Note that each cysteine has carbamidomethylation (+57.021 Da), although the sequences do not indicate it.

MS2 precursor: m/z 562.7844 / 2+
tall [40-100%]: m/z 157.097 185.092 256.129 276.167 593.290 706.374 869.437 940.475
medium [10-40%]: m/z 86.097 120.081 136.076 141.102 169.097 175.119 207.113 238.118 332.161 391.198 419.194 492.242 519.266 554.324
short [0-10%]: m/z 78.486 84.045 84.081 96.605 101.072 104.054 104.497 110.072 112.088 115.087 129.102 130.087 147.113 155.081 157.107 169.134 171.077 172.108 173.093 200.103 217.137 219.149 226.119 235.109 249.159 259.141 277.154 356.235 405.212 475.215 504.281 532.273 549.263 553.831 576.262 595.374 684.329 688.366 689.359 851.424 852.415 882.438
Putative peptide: SPAYLTSETR [99%]
Calculated monoisotopic mass: 1123.5510 Da | Precursor error: +2.9 ppm | Intensity explained: 86% | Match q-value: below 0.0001 | Neutral mass: 1123.554 Da | Residues the ladder does not order: none
Marked peaks: 84.045 = E-H2O immonium | 86.097 = L/I immonium | 112.088 = R-NH3 immonium | 136.076 = Y immonium | 141.102 = internal PA-CO | 157.097 = a2 | 157.107 = y1-H2O | 169.097 = internal PA | 175.119 = y1 | 185.092 = b2 | 207.113 = internal AY-CO | 235.109 = internal AY | 238.118 = b3-H2O | 249.159 = internal YL-CO | 256.129 = b3 | 259.141 = y2-NH3 | 276.167 = y2 | 277.154 = internal YL | 332.161 = internal PAY | 391.198 = a4 | 405.212 = y3 | 419.194 = b4 | 475.215 = y4-NH3 | 492.242 = y4 | 504.281 = a5 | 519.266 = y9^2 | 532.273 = b5 | 576.262 = y5-NH3 | 593.290 = y5 | 688.366 = y6-H2O | 706.374 = y6 | 851.424 = y7-H2O | 852.415 = y7-NH3 | 869.437 = y7 | 940.475 = y8

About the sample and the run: Protease: trypsin. The experiment used HCD for fragmentation.